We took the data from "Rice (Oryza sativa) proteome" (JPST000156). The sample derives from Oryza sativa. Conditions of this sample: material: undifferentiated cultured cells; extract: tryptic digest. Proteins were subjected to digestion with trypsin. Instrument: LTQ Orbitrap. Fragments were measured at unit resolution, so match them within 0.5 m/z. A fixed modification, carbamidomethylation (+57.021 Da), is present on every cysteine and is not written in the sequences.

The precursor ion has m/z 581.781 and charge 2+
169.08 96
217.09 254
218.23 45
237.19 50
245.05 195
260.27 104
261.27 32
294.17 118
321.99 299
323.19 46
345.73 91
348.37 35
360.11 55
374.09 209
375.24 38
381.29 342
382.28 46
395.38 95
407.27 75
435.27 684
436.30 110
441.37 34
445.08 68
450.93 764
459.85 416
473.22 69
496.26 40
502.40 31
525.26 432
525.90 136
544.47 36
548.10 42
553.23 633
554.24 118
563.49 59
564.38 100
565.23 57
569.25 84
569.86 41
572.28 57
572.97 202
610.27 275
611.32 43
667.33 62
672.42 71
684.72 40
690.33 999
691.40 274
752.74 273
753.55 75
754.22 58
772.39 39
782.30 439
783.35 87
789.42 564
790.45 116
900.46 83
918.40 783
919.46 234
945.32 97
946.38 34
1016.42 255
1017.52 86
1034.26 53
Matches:
  LMEVHGDYAK (prob. 99%)
Modifications: none; Formula: C51H79N13O16S; Calculated monoisotopic mass: 1161.5488 Da; Matched intensity: 67%; Backbone bonds with an ion: 9 of 9; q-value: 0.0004
Fragment assignments: a2+ 217.09 | b2+ 245.05 | y6++ 345.73 | b3+ 374.09 | b3+ isotope 375.24 | y3+ 381.29 | y3+ isotope 382.28 | y7++ 395.38 | y8++ 459.85 | b4+ 473.22 | y4+ 496.26 | y9++ 525.26 | y5+ 553.23 | y5+ isotope 554.24 | precursor-H2O++ 572.97 | b5+ 610.27 | b5+ isotope 611.32 | b6+ 667.33 | y6-H2O+ 672.42 | y6+ 690.33 | y6+ isotope 691.40 | y7-NH3+ 772.39 | b7+ 782.30 | b7+ isotope 783.35 | y7+ 789.42 | y7+ isotope 790.45 | y8-H2O+ 900.46 | y8+ 918.40 | y8+ isotope 919.46 | b8+ 945.32 | b8+ isotope 946.38 | b9+ 1016.42 | b9+ isotope 1017.52